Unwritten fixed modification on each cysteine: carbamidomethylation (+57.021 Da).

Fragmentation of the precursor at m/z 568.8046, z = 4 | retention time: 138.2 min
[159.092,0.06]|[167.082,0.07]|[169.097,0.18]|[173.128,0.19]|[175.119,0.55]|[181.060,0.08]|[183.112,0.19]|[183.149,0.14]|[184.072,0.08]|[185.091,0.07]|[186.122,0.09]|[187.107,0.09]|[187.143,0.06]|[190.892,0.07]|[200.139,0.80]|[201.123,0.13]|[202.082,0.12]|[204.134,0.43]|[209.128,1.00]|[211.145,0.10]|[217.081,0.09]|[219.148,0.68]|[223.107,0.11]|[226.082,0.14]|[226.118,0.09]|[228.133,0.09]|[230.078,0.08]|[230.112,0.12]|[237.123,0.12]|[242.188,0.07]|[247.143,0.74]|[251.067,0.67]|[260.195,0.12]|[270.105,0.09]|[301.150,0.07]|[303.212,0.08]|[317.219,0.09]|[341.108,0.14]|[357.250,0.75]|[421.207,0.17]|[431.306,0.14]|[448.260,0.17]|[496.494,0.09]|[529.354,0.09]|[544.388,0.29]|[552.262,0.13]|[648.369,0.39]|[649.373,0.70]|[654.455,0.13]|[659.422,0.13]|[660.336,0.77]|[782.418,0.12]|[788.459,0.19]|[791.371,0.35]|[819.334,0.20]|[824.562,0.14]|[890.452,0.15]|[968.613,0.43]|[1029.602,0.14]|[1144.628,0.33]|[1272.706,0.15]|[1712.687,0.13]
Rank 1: NLENDVNSLKDQLEDLKKR selected as M+1 (high)
PTMs: none; Formula: C95H163N29O35; Intensity explained: 21%; Bonds covered: 10 of 18; Protein's organism: Homo sapiens; Precursor neutral mass: 2271.189 Da (M+1 peak)
Annotated peaks:
m/z 200.14: a2+
m/z 175.12: y1+
m/z 1144.63: y9+
m/z 544.39: y4+
m/z 788.46: y6+
m/z 1272.71: y10+
m/z 431.31: y3+
m/z 1029.60: y8+
m/z 659.42: y5+
m/z 228.13: b2+
m/z 303.21: y2+
m/z 301.15: internal VNS

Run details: Sample source (organism): Homo sapiens. Recorded for this sample: material: colon mucosa biopsy; clinical group: rheumatoid arthritis, gastrointestinal healthy; method: label-free LC-MS/MS, Q Exactive Plus, positive DDA. Protein cleavage by trypsin. Fragmentation mode: HCD.